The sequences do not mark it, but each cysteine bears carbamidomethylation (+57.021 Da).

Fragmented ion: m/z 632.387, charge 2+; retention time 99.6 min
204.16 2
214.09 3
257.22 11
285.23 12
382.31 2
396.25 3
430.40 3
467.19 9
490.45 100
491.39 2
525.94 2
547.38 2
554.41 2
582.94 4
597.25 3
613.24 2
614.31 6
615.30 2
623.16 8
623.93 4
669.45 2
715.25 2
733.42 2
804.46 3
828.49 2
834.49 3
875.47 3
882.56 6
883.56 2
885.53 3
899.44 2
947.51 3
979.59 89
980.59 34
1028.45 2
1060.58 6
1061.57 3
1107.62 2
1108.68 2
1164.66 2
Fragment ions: y2 (204.16), y4 (430.40), y8 (882.56), y9 (979.59), y9²⁺ (490.45), y11 (1107.62), y11²⁺ (554.41), y12 (1164.66), y12²⁺ (582.94), b3 (214.09), b4 (285.23), b9 (834.49), b10 (947.51), b11 (1060.58), a4 (257.22), y8 isotope (883.56), y9 isotope (980.59), b11 isotope (1061.57), y11 isotope (1108.68)
Candidate peptides:
1. VGGAPPELILIGK: confident, 99%
Modifications: none
Calculated mass: 1262.7598 Da
Backbone bonds with an ion: 8 of 12
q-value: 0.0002
Organism: Magallana gigas
Residues whose order the peaks leave open: P6-I9, G12-K13

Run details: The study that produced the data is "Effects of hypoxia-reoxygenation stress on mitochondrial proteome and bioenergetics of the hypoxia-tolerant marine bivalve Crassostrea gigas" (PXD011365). The biological material was derived from Magallana gigas. The protein sample was treated with trypsin for digestion. Ion dissociation was performed by CID. Fragments were measured at unit resolution, so match them within 0.5 m/z.